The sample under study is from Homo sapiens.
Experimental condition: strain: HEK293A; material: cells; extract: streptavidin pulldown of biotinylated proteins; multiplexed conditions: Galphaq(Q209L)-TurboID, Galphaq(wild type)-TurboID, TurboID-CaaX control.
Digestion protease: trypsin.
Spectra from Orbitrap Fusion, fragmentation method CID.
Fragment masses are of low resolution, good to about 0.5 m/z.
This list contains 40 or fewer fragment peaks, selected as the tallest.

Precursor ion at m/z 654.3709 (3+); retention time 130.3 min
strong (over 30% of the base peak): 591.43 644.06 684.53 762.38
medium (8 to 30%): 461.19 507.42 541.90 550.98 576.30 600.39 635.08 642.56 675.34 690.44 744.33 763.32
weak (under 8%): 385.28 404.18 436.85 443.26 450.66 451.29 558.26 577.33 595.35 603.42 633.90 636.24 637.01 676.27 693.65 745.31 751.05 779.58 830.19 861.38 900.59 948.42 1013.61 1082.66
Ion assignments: 591.43 b9-18^2+; 762.38 y7; 684.53 b11-18^2+; 644.06 b10^2+; 507.42 b7^2+; 541.90 b8-18^2+; 576.30 y5; 461.19 y4; 675.34 y6; 763.32 y7 isotope; 550.98 b8^2+; 635.08 b10-18^2+; 690.44 b4; 744.33 y7-18; 600.39 b9^2+; 830.19 b14^2+; 751.05 b12^2+; 948.42 y9; 577.33 y5 isotope; 603.42 b3; 900.59 b6; 558.26 y5-18; 1082.66 b8-18; 861.38 y8; 676.27 y6 isotope; 779.58 b13^2+; 404.18 y3; 1013.61 b7; 693.65 b11^2+; 443.26 y4-18
ID: [TMTpro]-NLASPLLSVSVDGTQR
Confidence: 99%
Alternative assignments: none
Mods: a TMTpro tag on the N-terminus; Molecular formula: C78[13C]7H146N22[15N]2O28; Calculated mass: 1960.0914 Da; Precursor error: -0.3 ppm; Bond coverage: 11 of 15; Organism: Homo sapiens; Specificity: one end was not made by the enzyme